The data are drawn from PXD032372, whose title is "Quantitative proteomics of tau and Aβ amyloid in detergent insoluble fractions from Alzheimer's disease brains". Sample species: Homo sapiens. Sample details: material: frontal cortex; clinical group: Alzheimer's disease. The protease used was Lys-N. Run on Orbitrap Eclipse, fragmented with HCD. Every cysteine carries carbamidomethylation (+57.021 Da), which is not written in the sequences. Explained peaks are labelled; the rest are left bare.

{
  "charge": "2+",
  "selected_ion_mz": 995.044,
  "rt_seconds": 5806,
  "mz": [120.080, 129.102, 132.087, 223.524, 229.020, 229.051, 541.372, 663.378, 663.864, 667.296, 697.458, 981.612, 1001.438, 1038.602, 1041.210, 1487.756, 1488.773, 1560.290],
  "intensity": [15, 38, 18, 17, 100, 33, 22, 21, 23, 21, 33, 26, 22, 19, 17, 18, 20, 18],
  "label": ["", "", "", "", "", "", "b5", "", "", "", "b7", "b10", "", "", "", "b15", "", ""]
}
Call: KITVVGVGQVGM[Oxidation]ACAISILG
Assignment confidence: 60%
Neutral mass: 1988.073 Da